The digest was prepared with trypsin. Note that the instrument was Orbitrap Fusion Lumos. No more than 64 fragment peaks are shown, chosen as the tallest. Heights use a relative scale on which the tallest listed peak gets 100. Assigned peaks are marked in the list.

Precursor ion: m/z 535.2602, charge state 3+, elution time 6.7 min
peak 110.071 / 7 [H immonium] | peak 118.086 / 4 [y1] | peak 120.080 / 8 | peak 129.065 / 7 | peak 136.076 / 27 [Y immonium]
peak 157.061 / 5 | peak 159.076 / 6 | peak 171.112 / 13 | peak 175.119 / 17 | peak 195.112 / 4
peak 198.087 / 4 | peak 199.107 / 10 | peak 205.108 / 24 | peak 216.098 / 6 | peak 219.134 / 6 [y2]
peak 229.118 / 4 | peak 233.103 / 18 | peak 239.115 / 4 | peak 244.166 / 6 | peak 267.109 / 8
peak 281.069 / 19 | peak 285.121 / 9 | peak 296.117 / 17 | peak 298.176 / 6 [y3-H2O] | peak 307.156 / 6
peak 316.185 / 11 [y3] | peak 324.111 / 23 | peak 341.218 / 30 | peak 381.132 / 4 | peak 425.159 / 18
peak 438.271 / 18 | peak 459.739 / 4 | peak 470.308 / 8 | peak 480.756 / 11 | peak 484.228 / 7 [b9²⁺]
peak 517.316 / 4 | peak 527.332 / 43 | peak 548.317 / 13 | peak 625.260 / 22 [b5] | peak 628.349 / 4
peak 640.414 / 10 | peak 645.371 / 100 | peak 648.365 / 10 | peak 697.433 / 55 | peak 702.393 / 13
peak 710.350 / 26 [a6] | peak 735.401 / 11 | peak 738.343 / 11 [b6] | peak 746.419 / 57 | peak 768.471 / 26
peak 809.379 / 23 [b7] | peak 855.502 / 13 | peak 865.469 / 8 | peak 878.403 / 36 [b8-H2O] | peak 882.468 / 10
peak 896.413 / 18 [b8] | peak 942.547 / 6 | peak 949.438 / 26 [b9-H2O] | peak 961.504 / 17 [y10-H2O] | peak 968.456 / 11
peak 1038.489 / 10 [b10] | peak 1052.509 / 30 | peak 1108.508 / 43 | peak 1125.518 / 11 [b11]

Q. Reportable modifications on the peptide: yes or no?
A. Yes (carbamidomethylation on C4).

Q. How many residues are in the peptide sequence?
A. Length: 15 residues.

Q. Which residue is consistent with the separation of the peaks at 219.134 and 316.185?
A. The residue matching the gap of 97.051 is proline (P), residue mass 97.053.

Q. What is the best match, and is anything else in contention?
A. RNHC[+57.0215]GIASAASYPTV (confidence 99%)